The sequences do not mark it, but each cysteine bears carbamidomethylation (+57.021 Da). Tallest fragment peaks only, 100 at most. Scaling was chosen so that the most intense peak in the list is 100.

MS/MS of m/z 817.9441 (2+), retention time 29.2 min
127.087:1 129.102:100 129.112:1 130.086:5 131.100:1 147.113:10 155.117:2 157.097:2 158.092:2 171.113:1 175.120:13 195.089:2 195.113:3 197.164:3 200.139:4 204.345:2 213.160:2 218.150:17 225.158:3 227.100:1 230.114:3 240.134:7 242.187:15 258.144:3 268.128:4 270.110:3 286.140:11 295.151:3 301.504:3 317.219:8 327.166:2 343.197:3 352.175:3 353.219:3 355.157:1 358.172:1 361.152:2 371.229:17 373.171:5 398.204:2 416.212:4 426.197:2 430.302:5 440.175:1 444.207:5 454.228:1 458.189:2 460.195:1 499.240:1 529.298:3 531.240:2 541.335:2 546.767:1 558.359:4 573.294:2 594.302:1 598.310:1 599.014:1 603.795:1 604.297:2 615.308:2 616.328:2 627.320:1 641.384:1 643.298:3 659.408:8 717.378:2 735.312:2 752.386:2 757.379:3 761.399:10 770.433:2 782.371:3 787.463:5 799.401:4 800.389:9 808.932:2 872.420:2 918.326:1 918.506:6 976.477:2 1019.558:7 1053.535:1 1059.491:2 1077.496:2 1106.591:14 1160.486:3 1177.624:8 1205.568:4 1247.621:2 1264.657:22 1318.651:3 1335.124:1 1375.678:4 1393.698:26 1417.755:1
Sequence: IKESASTMQTQLVAK 0.99
Mass error: +1.7 ppm; Bond coverage: 14 of 14; Protein: Tellurite resistance TerB family protein (OGH68_17955, A0ABY6I864); Residues: 7-21; Protein's organism: Streptomyces peucetius; Neutral mass: 1633.874 Da
Annotation: y1-18 (129.102) | y13 (1393.698) | y12 (1264.657) | y2 (218.150) | b3 (371.229) | b2 (242.187) | y10 (1106.591) | y1 (147.113) | y14(2+) (761.399) | y11 (1177.624) | y3 (317.219) | y6 (659.408) | y9 (1019.558) | internal KE-18 (240.134) | y8 (918.506) | y4 (430.302) | y7 (787.463) | y1-17 (130.086) | internal KESA (416.212) | y5 (558.359) | y13-18 (1375.678) | y2-18 (200.139) | internal KE (258.144) | internal TQL (343.197) | b2-17 (225.158) | b5 (529.298) | b3-18 (353.219) | internal QT (230.114) | precursor-18(2+) (808.932) | b9 (976.477) | b6 (616.328) | internal TMQ (361.152) | b7 (717.378) | y12-17 (1247.621) | y5-17 (541.335) | y7-17 (770.433) | internal LV (213.160) | internal QTQ (358.172) | internal VA (171.113)

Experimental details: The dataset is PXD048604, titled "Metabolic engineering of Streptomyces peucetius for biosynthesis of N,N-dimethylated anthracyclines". Source species: Streptomyces peucetius subsp. caesius. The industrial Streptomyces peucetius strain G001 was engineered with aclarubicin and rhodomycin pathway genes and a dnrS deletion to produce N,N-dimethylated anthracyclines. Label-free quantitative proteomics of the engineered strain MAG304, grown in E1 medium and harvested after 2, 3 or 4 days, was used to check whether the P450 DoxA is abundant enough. Protein cleavage by trypsin. Acquisition: HCD on Q Exactive HF.